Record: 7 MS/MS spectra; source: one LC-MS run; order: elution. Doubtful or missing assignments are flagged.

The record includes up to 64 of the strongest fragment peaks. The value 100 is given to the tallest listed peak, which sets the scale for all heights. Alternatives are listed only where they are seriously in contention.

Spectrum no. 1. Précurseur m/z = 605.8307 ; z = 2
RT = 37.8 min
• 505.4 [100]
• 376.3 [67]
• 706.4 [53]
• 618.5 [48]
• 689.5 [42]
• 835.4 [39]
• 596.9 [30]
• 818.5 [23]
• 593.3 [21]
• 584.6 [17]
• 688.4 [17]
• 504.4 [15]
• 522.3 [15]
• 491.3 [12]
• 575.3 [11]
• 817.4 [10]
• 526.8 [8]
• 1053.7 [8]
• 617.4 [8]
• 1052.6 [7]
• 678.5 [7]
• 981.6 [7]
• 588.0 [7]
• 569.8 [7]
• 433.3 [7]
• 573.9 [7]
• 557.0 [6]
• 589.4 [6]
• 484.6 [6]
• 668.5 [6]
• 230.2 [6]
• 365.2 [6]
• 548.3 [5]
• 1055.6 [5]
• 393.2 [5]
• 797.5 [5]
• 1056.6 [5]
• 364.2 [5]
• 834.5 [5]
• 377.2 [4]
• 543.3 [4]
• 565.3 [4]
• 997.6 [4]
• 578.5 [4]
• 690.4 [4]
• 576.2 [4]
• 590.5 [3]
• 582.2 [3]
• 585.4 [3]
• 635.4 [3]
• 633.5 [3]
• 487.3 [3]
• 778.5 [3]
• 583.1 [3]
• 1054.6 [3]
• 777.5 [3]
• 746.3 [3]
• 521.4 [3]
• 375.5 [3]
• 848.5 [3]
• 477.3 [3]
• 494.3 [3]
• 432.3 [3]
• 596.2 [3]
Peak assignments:
376.3 y1
505.4 y2
618.5 y3
689.5 y4
818.5 y5
981.6 y6
491.3 y6^2
1052.6 y7
526.8 y7^2
230.2 b3
393.2 b4
522.3 b5
593.3 b6
706.4 b7
835.4 b8
487.3 y2-H2O
504.4 b5-H2O
575.3 b6-H2O
688.4 b7-H2O
817.4 b8-H2O
494.3 a5
565.3 a6
596.9 parent-H2O^2
377.2 y1 M+1
576.2 b6-H2O M+1
690.4 y4 M+1
Interpretation: ASAYEALEK[TMT6plex]
Reliability: 99%
Precursor error: +2.0 ppm
From protein: Mitochondrial import receptor subunit TOM34 (TOMM34, Q15785)
Precursor neutral mass: 1209.647 Da
Residues the ladder does not order: A1-S2

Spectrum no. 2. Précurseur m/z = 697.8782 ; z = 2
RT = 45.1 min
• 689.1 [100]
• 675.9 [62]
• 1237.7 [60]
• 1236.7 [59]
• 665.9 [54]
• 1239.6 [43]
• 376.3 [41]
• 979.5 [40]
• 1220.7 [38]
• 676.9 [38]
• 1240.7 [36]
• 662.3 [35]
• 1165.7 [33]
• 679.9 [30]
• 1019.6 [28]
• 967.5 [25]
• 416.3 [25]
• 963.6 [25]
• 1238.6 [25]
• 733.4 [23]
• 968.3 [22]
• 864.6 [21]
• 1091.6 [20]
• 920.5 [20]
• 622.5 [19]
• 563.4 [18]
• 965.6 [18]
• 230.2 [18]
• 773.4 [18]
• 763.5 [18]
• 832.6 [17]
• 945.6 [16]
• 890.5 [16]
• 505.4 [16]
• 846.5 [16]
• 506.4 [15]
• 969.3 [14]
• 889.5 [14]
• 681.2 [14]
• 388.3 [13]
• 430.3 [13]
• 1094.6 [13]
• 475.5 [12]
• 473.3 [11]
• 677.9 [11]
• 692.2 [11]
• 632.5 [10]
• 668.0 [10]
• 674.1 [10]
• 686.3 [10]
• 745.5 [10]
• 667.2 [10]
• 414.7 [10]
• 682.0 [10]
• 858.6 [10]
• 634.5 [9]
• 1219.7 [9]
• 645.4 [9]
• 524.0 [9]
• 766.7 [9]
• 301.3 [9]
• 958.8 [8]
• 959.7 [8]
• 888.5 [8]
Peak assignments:
632.5 y5
733.4 y6
832.6 y7
979.5 y8
416.3 b2
563.4 b3
662.3 b4
763.5 b5
864.6 b6
963.6 b7
1091.6 b8
1220.7 b9
745.5 b5-H2O
846.5 b6-H2O
945.6 b7-H2O
388.3 a2
634.5 a4
689.1 parent-H2O^2
Interpretation: [TMT6plex]-GEFVTTVQQ[Deamidated]R
Reliability: 95%
Precursor error: +1.0 ppm
From protein: Malate dehydrogenase, cytoplasmic (MDH1, P40925)
Precursor neutral mass: 1393.742 Da
Residues the ladder does not order: G1-E2

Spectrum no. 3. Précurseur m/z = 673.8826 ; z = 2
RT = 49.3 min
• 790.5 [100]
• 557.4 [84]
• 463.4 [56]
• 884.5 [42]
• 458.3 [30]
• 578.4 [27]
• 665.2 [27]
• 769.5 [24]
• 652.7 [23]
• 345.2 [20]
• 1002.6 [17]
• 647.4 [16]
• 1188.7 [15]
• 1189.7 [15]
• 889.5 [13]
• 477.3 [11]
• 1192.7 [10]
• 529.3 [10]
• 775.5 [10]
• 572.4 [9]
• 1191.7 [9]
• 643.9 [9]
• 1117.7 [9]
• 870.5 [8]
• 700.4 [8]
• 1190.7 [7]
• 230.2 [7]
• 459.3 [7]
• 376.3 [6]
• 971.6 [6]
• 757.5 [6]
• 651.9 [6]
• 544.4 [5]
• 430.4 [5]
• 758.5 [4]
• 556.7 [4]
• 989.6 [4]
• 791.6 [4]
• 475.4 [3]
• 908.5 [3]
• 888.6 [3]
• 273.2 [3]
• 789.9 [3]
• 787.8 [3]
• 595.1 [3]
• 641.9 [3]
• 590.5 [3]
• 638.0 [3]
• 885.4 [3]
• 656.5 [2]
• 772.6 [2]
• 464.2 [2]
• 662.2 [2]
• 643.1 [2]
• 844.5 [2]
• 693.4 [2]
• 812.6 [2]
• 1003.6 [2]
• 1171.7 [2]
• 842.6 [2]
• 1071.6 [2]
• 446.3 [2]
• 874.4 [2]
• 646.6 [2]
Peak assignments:
376.3 y1
463.4 y2
578.4 y3
693.4 y4
790.5 y5
889.5 y6
1002.6 y7
345.2 b1
458.3 b2
557.4 b3
769.5 b5
884.5 b6
971.6 b7
446.3 y2-NH3
430.4 a2
529.3 a3
665.2 parent-H2O^2
459.3 b2 M+1
464.2 y2 M+1
791.6 y5 M+1
885.4 b6 M+1
1003.6 y7 M+1
Interpretation: [TMT6plex]-DLVPDN[Deamidated]SK[TMT6plex]
Reliability: 99%
Precursor error: +0.9 ppm
From protein: RNA transcription, translation and transport factor protein (RTRAF, Q9Y224)
Precursor neutral mass: 1345.751 Da
Residues the ladder does not order: none

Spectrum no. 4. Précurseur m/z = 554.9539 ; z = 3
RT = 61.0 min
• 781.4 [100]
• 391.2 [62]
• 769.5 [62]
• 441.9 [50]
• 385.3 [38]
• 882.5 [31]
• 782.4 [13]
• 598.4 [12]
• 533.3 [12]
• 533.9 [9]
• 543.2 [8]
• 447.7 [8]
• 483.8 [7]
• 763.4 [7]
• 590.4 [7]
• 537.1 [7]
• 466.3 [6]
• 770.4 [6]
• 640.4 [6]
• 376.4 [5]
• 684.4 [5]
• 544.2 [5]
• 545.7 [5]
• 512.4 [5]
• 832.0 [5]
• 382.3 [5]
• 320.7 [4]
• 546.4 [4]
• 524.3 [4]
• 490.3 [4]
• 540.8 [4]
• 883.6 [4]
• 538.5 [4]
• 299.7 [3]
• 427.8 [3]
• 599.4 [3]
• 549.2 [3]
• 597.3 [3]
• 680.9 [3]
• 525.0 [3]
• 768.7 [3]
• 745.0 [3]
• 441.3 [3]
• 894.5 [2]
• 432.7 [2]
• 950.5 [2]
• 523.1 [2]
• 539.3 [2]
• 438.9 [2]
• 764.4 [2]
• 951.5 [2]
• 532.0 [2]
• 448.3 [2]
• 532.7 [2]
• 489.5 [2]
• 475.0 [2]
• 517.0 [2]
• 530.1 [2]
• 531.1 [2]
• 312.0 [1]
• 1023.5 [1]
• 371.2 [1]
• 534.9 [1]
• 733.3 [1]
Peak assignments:
466.3 y3
597.3 y4
684.4 y5
781.4 y6
391.2 y6^2
894.5 y7
1023.5 y8
441.3 b2
640.4 b4
769.5 b5
385.3 b5^2
882.5 b6
441.9 b6^2
490.3 b7^2
533.3 b8^2
680.9 b10^2
745.0 b11^2
763.4 y6-H2O
770.4 b5 M+1
782.4 y6 M+1
883.6 b6 M+1
Interpretation: [TMT6plex]-PNAQELPSMYQR
Reliability: 99%
Precursor error: +0.0 ppm
From protein: Prohibitin-2 (PHB2, Q99623)
Precursor neutral mass: 1661.840 Da
Residues the ladder does not order: P1-N2, A3-Q4

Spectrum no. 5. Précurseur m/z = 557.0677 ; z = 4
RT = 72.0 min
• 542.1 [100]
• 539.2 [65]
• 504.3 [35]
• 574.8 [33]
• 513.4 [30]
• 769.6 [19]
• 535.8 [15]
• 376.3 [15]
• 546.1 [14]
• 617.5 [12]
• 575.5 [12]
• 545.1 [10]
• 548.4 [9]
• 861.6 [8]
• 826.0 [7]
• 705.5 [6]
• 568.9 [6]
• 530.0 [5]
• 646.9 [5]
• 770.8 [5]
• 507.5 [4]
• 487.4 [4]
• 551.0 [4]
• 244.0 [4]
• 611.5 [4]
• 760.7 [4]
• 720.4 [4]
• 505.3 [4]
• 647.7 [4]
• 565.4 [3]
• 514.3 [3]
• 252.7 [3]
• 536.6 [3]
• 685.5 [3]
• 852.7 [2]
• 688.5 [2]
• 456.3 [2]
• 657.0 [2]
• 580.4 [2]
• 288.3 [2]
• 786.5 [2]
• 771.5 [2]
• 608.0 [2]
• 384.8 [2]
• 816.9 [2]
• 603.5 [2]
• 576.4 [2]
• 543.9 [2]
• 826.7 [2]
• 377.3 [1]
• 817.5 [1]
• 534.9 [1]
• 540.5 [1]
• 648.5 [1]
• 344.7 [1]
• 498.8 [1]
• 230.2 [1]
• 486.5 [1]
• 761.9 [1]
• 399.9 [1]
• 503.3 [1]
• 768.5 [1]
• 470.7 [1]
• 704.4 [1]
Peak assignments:
376.3 y1
504.3 y2
575.5 y3
288.3 y3^2
688.5 y4
646.9 y9^2
720.4 y10^2
456.3 b2
685.5 b4
705.5 b10^2
769.6 b11^2
513.4 b11^3
861.6 b13^2
574.8 b13^3
617.5 b14^3
487.4 y2-NH3
545.1 b12-H2O^3
377.3 y1 M+1
505.3 y2 M+1
576.4 y3 M+1
Interpretation: [TMT6plex]-LITQTFSHHN[Deamidated]QLAQK[TMT6plex]
Reliability: 80%
Not ruled out: [TMT6plex]-LITQTFSHHNQ[Deamidated]LAQK[TMT6plex] (15%)
From protein: Nuclear migration protein nudC (NUDC, Q9Y266)
Precursor neutral mass: 2224.242 Da

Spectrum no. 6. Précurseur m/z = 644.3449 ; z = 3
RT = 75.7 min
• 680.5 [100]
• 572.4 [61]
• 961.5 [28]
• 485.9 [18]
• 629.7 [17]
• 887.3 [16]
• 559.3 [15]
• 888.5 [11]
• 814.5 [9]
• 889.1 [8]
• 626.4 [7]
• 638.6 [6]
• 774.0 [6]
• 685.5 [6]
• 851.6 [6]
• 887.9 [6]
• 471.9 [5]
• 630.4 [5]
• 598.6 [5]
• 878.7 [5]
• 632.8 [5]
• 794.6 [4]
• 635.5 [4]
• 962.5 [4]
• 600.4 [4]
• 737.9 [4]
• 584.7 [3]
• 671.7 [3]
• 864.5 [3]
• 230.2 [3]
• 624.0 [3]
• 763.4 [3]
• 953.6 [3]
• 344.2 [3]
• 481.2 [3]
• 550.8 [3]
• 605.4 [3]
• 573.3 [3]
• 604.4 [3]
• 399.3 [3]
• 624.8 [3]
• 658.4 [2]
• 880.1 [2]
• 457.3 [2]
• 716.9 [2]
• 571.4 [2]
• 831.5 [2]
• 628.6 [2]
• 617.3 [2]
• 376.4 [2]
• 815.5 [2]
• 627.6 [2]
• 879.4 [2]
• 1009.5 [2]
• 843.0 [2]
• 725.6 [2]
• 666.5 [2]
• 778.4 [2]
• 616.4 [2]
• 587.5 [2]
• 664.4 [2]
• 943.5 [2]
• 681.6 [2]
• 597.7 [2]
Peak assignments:
600.4 y5
763.4 y6
864.5 y7
961.5 y8
559.3 y9^2
624.0 y10^2
680.5 y11^2
794.6 y13^2
344.2 b1
457.3 b2
572.4 b3
685.5 b4
814.5 b5
485.9 b6^2
716.9 b10^2
774.0 b11^2
953.6 b6-NH3
573.3 b3 M+1
815.5 b5 M+1
962.5 y8 M+1
Interpretation: [TMT6plex]-NLDIERPTYTNLN[Ammonia-loss]R
Reliability: 60%
Not ruled out: [TMT6plex]-NLDIERPTYTN[Ammonia-loss]LNR (10%)
Precursor neutral mass: 1930.013 Da

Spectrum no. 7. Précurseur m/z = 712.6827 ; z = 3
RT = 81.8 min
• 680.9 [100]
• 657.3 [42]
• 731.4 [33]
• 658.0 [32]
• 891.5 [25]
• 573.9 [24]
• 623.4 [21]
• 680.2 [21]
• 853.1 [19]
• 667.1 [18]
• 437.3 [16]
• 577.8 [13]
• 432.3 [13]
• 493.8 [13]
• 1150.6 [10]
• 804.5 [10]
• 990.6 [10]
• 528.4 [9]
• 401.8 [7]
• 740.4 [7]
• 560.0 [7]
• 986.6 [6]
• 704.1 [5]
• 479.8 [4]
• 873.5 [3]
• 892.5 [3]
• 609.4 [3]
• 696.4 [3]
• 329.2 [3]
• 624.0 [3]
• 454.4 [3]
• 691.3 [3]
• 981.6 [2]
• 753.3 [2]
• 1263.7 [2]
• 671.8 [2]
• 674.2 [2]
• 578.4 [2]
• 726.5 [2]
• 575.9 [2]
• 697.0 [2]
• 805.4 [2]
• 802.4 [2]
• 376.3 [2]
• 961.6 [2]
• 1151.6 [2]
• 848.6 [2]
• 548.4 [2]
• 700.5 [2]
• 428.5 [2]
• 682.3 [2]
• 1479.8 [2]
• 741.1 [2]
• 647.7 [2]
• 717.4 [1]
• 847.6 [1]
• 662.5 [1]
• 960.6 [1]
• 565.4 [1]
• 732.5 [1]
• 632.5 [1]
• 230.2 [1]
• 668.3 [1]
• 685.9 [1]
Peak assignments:
432.3 y3
657.3 y5
329.2 y5^2
804.5 y6
891.5 y7
990.6 y8
1150.6 y9
575.9 y9^2
1263.7 y10
454.4 b2
802.4 b5
401.8 b5^2
986.6 b7
493.8 b7^2
573.9 b8^2
667.1 b10^2
1479.8 b11
740.4 b11^2
853.1 b13^2
981.6 b15^2
658.0 b10-H2O^2
437.3 b6^2 or b2-NH3
623.4 b9^2 or y10-H2O^2
731.4 b11-H2O^2 or y12^2
805.4 y6 M+1
1151.6 y9 M+1
Interpretation: [TMT6plex]-SHYGQALC[Carbamidomethyl]VSFPQPC[Carbamidomethyl]R
Reliability: 99%
Precursor error: +0.9 ppm
From protein: Aminopeptidase B (RNPEP, Q9H4A4)
Precursor neutral mass: 2135.026 Da
Residues the ladder does not order: S1-H2, Y3-Q5, P12-Q13, P14-C15

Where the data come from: Organism(s): Homo sapiens. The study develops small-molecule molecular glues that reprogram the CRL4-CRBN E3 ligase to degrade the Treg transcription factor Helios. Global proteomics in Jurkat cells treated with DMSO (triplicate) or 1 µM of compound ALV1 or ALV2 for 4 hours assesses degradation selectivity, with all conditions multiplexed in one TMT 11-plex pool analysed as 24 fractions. Proteins were proteolysed with trypsin. Measured on Orbitrap Fusion Lumos (CID). Low-resolution MS/MS; allow 0.5 m/z on fragment masses.